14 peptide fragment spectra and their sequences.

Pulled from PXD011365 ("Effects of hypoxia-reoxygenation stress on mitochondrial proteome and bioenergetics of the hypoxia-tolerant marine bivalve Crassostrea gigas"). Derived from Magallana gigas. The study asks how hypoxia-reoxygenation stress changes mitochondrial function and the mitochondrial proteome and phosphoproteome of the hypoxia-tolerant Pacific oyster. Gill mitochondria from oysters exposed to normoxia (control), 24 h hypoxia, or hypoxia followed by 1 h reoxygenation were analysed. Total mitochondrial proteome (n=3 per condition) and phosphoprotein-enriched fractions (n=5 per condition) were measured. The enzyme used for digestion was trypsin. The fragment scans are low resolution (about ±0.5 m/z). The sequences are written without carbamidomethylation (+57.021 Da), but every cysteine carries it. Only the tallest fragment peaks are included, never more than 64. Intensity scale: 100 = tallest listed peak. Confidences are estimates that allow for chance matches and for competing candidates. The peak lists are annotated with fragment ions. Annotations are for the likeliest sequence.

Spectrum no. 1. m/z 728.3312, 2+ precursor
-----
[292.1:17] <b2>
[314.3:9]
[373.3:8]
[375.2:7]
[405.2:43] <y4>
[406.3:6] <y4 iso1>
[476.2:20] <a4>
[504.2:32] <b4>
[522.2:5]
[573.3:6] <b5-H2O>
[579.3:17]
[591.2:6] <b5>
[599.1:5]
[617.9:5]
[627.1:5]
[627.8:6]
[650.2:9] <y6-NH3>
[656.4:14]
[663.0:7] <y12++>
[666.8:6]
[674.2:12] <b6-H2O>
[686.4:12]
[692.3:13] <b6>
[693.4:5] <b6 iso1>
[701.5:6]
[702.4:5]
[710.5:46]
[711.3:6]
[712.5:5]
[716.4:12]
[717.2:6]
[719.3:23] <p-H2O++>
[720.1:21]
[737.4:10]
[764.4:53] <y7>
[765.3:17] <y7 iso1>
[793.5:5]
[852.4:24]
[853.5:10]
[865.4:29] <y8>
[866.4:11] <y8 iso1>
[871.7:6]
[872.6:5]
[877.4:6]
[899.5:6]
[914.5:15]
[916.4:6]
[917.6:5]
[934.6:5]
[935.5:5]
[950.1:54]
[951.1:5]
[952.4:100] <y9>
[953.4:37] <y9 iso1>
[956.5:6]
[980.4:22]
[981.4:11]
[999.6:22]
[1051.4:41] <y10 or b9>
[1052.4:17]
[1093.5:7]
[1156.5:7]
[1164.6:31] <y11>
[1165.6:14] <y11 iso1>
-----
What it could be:
* MCLVSTPFDSGNK (99%)
Intensity explained: 53%; Order not shown by the fragments: L3-V4, P7-D9, S10-K13

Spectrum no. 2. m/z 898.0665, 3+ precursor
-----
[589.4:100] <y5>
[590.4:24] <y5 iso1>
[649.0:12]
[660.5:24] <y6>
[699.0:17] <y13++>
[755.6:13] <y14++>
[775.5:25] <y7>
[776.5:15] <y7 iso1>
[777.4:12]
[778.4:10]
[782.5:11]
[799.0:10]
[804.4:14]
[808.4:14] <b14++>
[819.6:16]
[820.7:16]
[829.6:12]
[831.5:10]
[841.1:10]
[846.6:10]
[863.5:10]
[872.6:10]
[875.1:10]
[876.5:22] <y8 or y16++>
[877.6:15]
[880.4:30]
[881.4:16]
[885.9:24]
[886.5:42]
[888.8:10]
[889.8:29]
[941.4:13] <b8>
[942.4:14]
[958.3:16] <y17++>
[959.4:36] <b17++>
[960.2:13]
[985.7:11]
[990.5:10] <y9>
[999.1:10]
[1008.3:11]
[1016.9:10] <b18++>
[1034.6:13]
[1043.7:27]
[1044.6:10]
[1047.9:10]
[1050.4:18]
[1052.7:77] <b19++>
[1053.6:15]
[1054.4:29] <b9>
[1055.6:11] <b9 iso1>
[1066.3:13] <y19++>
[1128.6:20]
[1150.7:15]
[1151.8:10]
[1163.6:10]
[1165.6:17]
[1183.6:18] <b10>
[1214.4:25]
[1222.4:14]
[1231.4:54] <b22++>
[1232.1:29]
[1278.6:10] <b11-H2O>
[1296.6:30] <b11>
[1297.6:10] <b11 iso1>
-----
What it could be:
* SCQDADTYIEIFDGSNTDAPFLGR (99%)
Intensity explained: 48%; Order not shown by the fragments: S1-A5, D6-T7, F12-G14, N16-T17, P20-L22, G23-R24

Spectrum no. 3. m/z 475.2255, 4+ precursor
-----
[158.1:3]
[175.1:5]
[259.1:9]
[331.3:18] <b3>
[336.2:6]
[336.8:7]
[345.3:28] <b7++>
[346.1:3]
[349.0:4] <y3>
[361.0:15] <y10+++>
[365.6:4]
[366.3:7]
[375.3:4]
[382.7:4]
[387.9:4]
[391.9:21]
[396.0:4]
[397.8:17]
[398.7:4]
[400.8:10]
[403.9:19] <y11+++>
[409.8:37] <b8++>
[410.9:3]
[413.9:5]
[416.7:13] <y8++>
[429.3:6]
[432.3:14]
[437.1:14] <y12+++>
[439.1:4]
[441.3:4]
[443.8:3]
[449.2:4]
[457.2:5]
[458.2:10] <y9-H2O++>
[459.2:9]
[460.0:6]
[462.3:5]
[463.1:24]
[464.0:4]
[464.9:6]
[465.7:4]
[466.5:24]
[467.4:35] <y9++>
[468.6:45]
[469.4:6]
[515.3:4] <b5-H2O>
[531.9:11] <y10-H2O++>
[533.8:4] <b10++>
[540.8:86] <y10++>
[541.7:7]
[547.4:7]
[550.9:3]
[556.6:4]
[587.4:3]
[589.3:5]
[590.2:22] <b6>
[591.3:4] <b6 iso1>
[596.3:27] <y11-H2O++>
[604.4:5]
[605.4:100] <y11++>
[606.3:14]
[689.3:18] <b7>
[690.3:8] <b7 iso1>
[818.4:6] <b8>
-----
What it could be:
* TKTDSGVEFTTTGSHSDK (99%)
Intensity explained: 58%; Order not shown by the fragments: T1-T3, D4-G6, T11-H15, S16-K18

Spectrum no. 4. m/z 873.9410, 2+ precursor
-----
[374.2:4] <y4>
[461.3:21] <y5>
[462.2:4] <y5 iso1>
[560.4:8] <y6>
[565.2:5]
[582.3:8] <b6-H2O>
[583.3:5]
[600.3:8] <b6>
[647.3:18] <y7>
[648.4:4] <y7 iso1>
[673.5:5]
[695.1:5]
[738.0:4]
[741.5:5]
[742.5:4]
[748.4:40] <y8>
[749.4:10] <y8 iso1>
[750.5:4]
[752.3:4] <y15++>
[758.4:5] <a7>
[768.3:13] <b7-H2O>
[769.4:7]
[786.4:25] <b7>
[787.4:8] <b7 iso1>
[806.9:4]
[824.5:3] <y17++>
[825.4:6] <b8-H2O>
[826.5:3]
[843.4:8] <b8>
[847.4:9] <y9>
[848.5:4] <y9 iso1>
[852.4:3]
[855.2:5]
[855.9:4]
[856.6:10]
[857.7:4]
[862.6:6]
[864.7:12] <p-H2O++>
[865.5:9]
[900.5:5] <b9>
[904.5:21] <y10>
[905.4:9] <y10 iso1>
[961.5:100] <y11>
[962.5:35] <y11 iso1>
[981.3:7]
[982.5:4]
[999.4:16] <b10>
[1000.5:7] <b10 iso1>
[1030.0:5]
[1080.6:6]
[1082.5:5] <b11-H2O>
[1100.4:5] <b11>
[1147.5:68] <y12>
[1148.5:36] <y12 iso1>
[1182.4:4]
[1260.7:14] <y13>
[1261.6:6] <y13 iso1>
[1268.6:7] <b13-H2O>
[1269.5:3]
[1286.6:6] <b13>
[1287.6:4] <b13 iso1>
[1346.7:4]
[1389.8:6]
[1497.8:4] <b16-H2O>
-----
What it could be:
* VGSDQLWGGVTSVSAAGR (99%)
Intensity explained: 81%; Order not shown by the fragments: G2-S3, D4-Q5, A15-R18

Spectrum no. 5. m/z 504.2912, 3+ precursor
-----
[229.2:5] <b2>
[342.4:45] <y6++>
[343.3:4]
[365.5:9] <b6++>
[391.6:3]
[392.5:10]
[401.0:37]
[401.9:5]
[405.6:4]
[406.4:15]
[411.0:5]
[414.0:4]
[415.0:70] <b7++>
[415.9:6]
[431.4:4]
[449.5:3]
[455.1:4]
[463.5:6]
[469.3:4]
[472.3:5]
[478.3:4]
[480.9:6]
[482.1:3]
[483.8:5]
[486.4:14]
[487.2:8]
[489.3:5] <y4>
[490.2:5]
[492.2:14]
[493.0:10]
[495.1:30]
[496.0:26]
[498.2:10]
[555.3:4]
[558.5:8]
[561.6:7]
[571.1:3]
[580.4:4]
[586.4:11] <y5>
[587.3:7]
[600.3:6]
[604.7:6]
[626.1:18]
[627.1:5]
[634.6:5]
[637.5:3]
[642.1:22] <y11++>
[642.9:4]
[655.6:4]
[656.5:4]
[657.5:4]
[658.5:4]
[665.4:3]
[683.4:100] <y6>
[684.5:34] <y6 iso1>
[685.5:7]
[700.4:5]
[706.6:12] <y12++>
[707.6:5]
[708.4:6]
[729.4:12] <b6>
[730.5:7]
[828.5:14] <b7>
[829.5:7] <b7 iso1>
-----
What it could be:
* VEKPQFVPPTIQK (99%)
Intensity explained: 47%; Order not shown by the fragments: K3-F6, T10-K13

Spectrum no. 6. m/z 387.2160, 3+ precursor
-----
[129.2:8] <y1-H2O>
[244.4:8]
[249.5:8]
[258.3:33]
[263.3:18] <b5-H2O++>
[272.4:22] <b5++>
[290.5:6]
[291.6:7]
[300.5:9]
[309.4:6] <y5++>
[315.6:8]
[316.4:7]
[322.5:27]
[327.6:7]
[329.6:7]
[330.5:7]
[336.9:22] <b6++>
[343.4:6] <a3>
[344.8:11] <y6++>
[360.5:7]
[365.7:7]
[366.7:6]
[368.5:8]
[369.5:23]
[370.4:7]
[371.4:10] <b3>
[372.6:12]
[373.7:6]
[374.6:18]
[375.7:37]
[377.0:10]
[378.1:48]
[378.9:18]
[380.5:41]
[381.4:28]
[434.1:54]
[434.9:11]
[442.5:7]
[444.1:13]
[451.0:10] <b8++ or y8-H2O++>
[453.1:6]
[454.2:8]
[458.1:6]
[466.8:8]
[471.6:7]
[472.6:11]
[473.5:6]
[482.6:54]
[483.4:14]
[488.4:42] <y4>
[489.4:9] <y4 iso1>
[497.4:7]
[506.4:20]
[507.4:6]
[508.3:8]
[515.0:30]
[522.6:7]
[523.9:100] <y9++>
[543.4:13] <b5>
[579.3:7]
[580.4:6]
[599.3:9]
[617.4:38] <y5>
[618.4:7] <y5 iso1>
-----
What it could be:
* IKETAENNLK (99%)
Intensity explained: 31%; Order not shown by the fragments: K2-E3, N7-K10

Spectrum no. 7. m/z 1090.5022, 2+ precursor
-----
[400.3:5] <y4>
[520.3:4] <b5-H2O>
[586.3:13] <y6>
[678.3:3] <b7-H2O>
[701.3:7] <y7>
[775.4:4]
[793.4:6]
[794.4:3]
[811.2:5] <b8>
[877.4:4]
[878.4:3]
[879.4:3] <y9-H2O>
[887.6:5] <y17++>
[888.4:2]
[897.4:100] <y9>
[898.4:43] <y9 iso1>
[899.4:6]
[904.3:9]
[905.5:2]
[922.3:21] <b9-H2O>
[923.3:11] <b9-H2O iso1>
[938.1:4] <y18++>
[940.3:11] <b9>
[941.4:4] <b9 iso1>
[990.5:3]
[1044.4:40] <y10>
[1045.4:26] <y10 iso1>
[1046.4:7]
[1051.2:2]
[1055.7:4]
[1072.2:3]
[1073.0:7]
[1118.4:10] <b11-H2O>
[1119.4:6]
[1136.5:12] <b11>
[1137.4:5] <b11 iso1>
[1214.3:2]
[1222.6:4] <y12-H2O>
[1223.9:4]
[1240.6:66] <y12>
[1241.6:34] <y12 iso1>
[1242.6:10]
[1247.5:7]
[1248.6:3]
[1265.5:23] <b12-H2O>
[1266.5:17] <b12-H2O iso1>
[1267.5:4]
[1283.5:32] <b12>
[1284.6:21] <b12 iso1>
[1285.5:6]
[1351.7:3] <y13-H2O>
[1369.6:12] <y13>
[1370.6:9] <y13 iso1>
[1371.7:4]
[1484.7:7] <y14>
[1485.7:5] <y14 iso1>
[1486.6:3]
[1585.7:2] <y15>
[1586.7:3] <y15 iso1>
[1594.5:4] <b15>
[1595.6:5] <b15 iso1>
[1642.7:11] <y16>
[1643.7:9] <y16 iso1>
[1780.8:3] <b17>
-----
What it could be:
* GTFTMGTDEPVFPVDGEGPAR (99%)
Intensity explained: 84%; Order not shown by the fragments: G1-F3, P10-V11, P13-V14, G16-E17, G18-R21

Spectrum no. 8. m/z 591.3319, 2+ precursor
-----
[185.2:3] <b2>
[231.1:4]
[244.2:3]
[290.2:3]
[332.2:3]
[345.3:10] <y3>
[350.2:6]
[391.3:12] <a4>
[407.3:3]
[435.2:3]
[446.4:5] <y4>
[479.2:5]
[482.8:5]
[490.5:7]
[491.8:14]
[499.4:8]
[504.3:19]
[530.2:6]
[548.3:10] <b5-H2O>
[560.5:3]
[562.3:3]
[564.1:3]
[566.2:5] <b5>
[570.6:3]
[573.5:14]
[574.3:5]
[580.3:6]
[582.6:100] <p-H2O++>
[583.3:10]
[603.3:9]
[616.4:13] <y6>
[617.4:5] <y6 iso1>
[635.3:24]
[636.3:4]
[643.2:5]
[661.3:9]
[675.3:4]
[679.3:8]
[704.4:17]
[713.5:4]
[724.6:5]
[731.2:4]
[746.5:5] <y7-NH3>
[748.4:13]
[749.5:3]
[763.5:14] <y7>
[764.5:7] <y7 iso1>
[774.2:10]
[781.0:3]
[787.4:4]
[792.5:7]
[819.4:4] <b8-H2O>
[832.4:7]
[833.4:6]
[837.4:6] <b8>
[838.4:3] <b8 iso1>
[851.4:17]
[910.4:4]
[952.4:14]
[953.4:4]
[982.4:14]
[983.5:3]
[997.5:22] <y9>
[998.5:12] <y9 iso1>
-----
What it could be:
* LASFFGITTPK (99%)
Intensity explained: 41%; Order not shown by the fragments: L1-A2, S3-F4, G6-I7, T9-K11

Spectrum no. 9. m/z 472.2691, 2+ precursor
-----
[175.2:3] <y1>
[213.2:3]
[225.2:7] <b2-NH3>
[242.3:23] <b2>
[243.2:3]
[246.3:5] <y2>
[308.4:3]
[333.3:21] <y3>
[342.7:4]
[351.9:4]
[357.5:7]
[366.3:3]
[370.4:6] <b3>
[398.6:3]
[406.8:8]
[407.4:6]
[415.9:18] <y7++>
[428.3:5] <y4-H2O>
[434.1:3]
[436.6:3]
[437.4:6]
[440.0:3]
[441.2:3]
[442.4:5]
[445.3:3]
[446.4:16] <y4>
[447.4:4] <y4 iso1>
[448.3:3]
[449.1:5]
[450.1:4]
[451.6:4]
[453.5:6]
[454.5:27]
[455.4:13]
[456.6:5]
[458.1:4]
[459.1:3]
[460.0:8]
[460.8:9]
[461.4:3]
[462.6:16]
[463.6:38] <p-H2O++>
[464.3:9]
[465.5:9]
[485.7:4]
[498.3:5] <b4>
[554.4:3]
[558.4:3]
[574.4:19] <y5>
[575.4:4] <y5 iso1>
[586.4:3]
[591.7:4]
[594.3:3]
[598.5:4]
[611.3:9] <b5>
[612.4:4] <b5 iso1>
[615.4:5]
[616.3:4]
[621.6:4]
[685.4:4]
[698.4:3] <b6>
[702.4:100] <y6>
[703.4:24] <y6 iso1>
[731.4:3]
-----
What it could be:
* IQQQISAR (99%)
Intensity explained: 57%; Taxon: Magallana gigas; Order not shown by the fragments: none

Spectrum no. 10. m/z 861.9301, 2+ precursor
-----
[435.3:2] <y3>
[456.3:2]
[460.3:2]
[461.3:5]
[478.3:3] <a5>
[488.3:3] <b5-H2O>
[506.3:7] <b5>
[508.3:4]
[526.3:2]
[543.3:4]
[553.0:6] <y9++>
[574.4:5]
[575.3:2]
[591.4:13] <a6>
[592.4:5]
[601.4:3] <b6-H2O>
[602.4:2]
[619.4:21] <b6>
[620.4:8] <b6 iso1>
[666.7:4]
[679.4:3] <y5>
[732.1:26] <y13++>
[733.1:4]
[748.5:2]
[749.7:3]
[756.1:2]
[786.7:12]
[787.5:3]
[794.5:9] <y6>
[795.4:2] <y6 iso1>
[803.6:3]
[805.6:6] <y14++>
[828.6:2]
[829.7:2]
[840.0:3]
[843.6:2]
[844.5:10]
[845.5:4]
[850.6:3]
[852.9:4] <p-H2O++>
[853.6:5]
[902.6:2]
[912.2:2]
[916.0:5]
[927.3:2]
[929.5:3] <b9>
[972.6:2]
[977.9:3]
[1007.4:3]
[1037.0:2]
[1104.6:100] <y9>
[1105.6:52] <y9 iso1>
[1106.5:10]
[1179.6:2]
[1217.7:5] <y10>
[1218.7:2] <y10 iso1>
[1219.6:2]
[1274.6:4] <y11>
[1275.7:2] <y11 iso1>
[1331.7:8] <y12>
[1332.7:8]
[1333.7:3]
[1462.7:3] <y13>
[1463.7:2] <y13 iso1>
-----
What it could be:
* IFMGGLPNVDEDFLR (99%)
Intensity explained: 68%; Order not shown by the fragments: P7-V9, E11-D12, F13-R15

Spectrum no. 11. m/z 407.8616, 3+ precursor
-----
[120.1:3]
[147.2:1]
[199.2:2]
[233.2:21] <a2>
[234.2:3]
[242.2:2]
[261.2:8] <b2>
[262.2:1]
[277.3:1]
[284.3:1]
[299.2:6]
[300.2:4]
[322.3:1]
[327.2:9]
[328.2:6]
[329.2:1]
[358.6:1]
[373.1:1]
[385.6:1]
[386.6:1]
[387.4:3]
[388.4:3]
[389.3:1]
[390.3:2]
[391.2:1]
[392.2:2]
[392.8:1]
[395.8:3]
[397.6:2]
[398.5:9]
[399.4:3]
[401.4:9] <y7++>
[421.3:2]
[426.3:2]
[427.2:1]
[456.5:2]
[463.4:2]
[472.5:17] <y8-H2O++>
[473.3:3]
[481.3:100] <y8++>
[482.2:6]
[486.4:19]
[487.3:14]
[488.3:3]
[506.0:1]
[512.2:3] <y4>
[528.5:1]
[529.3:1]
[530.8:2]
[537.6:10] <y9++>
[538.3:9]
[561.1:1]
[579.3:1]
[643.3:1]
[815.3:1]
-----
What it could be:
* FICGTMDIHK (99%)
Intensity explained: 53%; Order not shown by the fragments: G4-M6, D7-K10

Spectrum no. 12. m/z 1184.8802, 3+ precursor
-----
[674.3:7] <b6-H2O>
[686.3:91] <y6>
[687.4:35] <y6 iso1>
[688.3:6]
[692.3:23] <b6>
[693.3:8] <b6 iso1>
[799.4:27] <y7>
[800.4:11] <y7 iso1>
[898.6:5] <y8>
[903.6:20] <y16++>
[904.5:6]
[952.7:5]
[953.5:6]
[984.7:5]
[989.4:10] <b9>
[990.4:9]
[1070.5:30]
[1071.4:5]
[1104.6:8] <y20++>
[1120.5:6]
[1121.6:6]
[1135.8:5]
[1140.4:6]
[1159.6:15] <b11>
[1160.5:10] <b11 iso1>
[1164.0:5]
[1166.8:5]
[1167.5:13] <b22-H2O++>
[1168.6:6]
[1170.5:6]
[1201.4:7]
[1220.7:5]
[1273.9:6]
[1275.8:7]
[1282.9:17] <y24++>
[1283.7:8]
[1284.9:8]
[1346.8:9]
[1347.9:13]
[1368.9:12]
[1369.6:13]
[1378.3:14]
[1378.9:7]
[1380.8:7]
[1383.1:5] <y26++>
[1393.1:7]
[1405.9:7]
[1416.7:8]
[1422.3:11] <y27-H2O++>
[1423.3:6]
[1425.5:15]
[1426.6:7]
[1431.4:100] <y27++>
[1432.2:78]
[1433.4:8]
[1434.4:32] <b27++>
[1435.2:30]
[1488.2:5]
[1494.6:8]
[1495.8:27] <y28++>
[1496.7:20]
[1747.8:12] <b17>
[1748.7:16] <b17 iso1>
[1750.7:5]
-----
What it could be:
* TSNFLEPAEGLGEDSTVNM(+15.99)DNNSESVIPQGAWK (90%)
Intensity explained: 54%; Order not shown by the fragments: T1-L5, A8-E9, G10-L11, G12-E13, D14-V17, N18-S25, P28-K33

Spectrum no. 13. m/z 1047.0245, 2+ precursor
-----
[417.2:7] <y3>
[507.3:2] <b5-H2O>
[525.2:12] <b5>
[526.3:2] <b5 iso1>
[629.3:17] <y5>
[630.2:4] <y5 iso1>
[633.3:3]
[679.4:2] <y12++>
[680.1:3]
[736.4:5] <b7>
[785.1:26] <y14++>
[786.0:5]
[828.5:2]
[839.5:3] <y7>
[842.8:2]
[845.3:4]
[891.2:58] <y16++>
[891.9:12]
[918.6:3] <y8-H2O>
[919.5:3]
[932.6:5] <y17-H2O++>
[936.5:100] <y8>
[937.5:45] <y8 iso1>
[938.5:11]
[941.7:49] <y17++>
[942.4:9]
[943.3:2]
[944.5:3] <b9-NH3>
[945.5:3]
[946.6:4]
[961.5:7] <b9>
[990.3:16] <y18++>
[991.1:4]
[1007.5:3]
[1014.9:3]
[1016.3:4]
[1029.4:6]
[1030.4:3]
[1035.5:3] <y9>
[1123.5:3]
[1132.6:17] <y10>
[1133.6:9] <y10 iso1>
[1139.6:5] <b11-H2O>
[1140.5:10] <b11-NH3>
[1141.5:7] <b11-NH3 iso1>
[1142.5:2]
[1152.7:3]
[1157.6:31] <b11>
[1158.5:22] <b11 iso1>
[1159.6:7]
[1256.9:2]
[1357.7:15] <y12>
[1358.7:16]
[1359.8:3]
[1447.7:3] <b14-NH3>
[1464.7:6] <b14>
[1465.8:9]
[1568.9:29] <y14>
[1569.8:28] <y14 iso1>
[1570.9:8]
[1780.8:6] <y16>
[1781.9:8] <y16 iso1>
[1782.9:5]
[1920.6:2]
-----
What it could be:
* NPTPDPNPQPVPPLPDNQR (99%)
Intensity explained: 80%; Order not shown by the fragments: P4-D5, P6-N7, P8-Q9, P13-L14, P15-D16, N17-R19

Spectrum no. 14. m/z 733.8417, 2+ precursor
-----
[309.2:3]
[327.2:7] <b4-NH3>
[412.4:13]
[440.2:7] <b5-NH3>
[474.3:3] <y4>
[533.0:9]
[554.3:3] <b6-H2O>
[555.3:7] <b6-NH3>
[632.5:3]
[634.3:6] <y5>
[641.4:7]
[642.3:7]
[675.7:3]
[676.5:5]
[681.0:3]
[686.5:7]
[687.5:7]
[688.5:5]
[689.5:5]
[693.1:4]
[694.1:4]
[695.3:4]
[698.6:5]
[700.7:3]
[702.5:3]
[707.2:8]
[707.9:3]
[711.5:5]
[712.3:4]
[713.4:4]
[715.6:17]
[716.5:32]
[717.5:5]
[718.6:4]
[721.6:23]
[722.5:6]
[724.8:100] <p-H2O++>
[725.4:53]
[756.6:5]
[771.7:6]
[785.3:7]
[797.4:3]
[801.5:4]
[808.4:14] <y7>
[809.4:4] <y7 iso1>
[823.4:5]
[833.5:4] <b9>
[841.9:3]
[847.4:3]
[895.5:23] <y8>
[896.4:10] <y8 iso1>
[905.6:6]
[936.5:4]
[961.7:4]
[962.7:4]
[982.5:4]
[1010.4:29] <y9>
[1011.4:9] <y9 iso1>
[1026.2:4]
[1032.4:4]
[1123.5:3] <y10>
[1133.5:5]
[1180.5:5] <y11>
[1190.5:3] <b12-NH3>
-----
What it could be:
* QGTGLDSSSCDVLK (99%)
Intensity explained: 41%; Order not shown by the fragments: Q1-T3, D11-K14